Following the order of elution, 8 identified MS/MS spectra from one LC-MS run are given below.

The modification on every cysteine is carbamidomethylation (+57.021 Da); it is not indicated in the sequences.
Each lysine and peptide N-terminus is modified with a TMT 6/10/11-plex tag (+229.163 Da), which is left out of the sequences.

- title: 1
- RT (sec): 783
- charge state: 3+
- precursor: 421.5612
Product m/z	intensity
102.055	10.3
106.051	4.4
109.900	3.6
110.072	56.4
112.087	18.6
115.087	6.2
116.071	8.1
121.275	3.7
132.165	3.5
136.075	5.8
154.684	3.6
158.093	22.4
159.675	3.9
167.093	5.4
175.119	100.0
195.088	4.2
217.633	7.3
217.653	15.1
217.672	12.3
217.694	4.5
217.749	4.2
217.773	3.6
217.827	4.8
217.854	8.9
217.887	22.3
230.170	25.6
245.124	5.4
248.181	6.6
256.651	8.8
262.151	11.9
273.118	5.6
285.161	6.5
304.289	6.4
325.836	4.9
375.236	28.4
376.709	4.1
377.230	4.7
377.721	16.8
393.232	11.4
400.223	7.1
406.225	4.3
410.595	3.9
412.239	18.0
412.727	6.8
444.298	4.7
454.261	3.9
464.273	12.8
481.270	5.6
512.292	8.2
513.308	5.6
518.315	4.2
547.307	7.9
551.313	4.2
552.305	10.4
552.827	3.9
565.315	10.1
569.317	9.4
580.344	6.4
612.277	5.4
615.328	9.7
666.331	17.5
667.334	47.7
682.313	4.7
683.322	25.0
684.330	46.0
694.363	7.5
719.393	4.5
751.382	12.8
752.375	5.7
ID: YATEGHLSR
Est. probability: 99%
Assignments:
mz,ion
175.12,y1
110.07,Imm-H
375.24,y3
230.17,whole tag
158.09,y1-NH3
112.09,Imm-R-NH3
464.27,b2
751.38,b5
262.15,y2
393.23,b1
102.06,Imm-E
565.32,b3
569.32,y5
256.65,y4 2+
512.29,y4
547.31,b3-H2O
694.36,b4
285.16,y5 2+
136.08,Imm-Y
167.09,int(GH-CO)
245.12,y2-NH3
195.09,int(GH)
551.31,y5-H2O

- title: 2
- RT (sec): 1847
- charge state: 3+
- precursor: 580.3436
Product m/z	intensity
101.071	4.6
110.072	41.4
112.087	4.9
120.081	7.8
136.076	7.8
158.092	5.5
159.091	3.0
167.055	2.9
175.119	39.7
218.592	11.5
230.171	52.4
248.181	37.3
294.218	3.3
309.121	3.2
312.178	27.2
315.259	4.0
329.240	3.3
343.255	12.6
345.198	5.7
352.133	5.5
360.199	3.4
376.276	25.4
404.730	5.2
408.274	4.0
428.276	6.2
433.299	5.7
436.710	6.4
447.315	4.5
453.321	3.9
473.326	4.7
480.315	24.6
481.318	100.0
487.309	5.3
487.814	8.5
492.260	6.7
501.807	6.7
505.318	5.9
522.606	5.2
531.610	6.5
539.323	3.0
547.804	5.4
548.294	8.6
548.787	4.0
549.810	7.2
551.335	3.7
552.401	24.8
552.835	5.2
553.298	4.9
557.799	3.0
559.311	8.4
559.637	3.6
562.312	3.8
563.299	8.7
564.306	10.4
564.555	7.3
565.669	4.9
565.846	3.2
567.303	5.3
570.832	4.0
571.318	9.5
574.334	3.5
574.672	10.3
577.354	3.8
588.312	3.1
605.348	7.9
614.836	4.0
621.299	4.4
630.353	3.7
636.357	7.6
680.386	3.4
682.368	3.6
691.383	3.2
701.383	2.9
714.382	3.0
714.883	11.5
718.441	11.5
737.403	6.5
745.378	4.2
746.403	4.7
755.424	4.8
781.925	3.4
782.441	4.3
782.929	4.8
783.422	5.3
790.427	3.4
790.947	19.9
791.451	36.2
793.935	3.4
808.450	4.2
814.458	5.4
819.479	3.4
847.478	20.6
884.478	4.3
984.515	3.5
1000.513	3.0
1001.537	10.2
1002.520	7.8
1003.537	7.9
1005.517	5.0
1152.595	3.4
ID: KGPNFTMEK
Est. probability: 90%
Assignments:
mz,ion
230.17,whole tag
376.28,y1
574.67,p-NH3 3+
548.29,y7 2+
120.08,Imm-F
636.36,y3
501.81,b5 2+
737.40,y4
428.28,b4 2+
505.32,y2
487.31,y2-H2O
884.48,y5
682.37,b8 2+
574.33,p-H2O 3+
360.20,y4-H2O 2+
1152.60,y8
294.22,b1 2+

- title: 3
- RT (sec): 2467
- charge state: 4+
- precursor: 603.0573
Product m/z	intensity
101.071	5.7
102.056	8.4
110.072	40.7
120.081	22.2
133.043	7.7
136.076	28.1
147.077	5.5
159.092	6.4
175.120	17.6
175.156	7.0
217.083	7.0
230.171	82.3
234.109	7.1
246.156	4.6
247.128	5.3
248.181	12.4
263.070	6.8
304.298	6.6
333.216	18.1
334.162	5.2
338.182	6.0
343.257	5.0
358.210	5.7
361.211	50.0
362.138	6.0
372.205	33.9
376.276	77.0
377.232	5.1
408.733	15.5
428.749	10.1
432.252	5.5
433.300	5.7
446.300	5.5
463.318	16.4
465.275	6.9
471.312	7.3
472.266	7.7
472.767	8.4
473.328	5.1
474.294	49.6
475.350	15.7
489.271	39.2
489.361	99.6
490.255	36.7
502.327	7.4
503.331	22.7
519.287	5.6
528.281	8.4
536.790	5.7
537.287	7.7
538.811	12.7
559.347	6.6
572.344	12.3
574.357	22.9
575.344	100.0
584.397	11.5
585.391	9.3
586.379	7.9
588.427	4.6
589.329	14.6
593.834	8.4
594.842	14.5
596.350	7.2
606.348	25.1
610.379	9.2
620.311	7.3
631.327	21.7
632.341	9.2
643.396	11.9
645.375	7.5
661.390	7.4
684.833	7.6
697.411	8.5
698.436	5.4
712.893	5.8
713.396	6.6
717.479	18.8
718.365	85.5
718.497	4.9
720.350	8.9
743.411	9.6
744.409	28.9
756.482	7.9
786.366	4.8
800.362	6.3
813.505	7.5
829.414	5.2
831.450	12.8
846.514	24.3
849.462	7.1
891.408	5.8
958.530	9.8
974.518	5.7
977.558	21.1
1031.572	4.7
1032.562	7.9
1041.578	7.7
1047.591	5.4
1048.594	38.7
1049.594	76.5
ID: FDDCDKEACLSFSK
Est. probability: 90%
Assignments:
mz,ion
230.17,whole tag
376.28,y1
120.08,Imm-F
610.38,y3
720.35,b8 2+
697.41,y4
102.06,Imm-E
133.04,Imm-C(cam)
1041.58,y7
684.83,b7 2+
620.31,b6 2+
800.36,b9 2+
891.41,b11-H2O 2+

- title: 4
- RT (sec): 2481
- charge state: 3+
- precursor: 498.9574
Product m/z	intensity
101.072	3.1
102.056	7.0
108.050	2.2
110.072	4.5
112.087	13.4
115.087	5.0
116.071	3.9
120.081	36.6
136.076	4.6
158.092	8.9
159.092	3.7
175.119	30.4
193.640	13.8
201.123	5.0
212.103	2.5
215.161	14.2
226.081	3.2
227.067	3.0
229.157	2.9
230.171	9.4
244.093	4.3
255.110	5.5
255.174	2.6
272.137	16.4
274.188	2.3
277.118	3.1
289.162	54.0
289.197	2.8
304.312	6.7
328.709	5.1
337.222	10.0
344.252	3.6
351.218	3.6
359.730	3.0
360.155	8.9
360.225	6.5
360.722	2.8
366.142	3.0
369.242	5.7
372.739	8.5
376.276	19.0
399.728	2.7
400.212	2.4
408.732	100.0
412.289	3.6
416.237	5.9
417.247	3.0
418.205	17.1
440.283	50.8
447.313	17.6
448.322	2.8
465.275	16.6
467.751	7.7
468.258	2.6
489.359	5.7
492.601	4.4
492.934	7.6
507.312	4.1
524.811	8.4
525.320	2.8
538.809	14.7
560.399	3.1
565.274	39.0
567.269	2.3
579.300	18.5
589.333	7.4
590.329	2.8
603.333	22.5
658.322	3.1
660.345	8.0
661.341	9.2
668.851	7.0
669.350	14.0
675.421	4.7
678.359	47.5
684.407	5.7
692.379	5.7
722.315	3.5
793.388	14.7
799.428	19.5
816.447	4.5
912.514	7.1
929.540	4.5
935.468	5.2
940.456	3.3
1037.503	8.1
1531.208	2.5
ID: DAYLQDLAK
Est. probability: 90%
Assignments:
mz,ion
376.28,y1
579.30,b3
447.31,y2
230.17,whole tag
416.24,b2
692.38,b4
935.47,b6
675.42,y4
136.08,Imm-Y
101.07,Imm-Q
560.40,y3
Another precursor seems to contribute: RAPFDLFENR, charge 3, m/z 498.61; its peaks: y1 175.12, y2 289.16, y3 418.21, y4 565.27, y5 678.36, y6 793.39, b6 929.54, y7 940.46, y8 1037.50

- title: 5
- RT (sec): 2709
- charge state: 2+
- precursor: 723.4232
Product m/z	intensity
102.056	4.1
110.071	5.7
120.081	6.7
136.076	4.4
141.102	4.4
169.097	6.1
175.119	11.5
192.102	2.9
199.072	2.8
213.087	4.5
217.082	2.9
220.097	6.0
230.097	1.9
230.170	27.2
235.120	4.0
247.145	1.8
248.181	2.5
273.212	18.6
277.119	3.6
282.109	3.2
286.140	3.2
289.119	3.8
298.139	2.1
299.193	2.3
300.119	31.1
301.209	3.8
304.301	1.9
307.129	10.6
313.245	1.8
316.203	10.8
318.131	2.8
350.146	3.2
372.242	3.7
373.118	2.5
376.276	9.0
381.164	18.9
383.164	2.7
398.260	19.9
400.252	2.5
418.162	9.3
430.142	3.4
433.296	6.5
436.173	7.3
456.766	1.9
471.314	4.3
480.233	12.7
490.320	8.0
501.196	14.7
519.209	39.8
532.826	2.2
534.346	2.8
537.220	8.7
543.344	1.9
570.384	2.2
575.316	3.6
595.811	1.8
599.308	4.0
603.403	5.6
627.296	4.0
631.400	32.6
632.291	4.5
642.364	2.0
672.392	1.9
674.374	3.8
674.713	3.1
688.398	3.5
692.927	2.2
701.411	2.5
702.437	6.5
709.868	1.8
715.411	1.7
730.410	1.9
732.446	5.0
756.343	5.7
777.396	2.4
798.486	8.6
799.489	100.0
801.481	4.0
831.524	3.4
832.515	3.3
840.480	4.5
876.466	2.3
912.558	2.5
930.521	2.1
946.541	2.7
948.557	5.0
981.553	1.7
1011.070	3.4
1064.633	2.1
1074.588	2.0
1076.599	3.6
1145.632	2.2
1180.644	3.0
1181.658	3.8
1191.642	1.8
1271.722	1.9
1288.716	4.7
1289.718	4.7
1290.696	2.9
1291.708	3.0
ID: AAVVCVTLLDR
Est. probability: 90%
Assignments:
mz,ion
230.17,whole tag
273.21,a1
175.12,y1
471.31,b3
301.21,b1
372.24,b2
876.47,y7
1145.63,y10
570.38,b4
930.52,b7
1074.59,y9
1271.72,b10
730.41,b5

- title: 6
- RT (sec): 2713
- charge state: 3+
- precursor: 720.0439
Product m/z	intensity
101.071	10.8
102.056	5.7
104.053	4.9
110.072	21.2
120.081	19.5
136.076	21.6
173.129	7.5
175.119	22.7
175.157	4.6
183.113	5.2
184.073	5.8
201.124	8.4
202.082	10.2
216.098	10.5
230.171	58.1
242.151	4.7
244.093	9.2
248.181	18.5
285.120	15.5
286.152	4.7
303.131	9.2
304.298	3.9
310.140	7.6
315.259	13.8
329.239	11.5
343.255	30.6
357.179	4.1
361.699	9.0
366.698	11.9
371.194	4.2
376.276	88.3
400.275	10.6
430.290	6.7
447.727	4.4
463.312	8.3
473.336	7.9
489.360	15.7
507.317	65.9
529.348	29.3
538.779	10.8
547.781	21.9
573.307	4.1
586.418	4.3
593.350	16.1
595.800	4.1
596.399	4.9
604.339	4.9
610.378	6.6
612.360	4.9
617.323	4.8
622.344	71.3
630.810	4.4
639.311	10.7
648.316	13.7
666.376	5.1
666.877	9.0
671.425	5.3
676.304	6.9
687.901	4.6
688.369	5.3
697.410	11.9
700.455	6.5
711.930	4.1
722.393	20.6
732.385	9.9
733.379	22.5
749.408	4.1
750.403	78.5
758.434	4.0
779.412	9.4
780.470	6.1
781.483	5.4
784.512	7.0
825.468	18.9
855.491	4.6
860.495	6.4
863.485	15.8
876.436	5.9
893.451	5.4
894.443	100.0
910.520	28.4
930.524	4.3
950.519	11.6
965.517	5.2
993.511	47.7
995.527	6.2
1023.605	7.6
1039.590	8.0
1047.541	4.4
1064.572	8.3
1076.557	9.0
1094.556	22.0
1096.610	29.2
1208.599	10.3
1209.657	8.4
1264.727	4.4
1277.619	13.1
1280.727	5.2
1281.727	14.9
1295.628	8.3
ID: LSYEGDVTNSLQDMK
Est. probability: 99%
Assignments:
mz,ion
894.44,b6
376.28,y1
750.40,y4
622.34,y3
507.32,y2
230.17,whole tag
993.51,b7
343.26,b1
733.38,y4-NH3
1094.56,b8
136.08,Imm-Y
722.39,b4
593.35,b3
863.49,y5
285.12,int(TNS-H2O)
315.26,a1
1277.62,b10-H2O
366.70,y4-H2O 2+
950.52,y6
101.07,Imm-Q
216.10,int(TN)
1208.60,b9
202.08,int(NS)
732.39,y4-H2O
779.41,b5
303.13,int(TNS)
244.09,int(QD)
1076.56,b8-H2O
201.12,int(VT)
1064.57,y7
1295.63,b10
173.13,int(VT-CO)
430.29,b2
876.44,b6-H2O
184.07,int(NS-H2O)
102.06,Imm-E
183.11,int(VT-H2O)
965.52,a7
604.34,y3-H2O
104.05,Imm-M
242.15,int(LQ)
1047.54,y7-NH3
357.18,int(LQD)

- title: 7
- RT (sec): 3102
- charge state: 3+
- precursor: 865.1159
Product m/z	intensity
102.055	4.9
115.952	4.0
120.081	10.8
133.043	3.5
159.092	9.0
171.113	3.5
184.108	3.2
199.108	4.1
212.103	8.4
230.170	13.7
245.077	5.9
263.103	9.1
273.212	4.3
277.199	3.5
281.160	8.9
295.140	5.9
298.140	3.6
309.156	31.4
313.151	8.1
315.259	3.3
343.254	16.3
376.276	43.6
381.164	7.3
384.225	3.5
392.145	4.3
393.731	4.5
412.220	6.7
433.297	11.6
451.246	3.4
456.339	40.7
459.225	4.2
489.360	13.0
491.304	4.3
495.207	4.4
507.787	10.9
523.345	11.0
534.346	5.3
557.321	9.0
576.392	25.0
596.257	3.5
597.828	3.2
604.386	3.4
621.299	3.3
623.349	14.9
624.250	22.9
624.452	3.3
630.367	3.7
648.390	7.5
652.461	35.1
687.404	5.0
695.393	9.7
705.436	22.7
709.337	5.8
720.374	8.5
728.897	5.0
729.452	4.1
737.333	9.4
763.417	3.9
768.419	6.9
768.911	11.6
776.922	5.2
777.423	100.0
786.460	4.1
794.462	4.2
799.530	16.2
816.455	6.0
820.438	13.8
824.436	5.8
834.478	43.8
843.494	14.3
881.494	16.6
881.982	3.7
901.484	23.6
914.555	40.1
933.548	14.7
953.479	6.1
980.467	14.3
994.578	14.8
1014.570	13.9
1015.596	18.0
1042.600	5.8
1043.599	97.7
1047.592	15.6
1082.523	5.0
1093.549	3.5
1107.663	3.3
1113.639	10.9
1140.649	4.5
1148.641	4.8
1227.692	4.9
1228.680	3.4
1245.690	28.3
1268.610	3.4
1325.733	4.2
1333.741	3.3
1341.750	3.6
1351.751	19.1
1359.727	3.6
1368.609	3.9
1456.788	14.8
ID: LWSLNPNTGLWEEEGDFK
Est. probability: 90%
Assignments:
mz,ion
376.28,y1
343.25,b1
843.49,b5
230.17,whole tag
523.35,y2
120.08,Imm-F
695.39,y4
159.09,Imm-W
953.48,y6
824.44,y5
1082.52,y7
102.06,Imm-E
1325.73,b10
729.45,b4
1268.61,y8
315.26,a1

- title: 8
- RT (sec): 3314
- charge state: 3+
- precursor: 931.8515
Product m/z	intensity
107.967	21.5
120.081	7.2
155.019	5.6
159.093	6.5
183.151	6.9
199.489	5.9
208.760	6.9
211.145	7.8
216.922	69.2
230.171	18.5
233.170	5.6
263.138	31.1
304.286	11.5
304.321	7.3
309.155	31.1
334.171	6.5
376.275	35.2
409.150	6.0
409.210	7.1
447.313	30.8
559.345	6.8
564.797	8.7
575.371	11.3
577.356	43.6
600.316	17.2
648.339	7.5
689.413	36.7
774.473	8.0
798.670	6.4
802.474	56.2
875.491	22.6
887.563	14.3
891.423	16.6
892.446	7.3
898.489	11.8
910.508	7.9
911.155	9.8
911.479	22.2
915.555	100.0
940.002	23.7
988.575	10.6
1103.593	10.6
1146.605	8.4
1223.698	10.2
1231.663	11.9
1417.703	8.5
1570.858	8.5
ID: FSLPQLPPNPLEQDLWNQAK
Est. probability: 99%
Assignments:
mz,ion
915.56,b6
802.47,b5
577.36,b3
689.41,y4
376.28,y1
309.16,int(PPN)
447.31,y2
940.00,y14 2+
875.49,y5
230.17,whole tag
1231.66,y8
575.37,y3
988.58,y6
1103.59,y7
1223.70,b9
1570.86,y11
774.47,a5
211.15,int(LP)
648.34,int(PPNPLE)
120.08,Imm-F
183.15,int(LP-CO)
559.35,b3-H2O
159.09,Imm-W

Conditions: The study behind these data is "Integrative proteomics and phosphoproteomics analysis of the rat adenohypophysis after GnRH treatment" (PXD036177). The sample was taken from Rattus norvegicus. The sample: material: adenohypophysis; multiplexed conditions: negative control and GnRH (gonadorelin) treated. Digestion was done with trypsin. The instrument in this experiment was Q Exactive HF; ions were fragmented by HCD.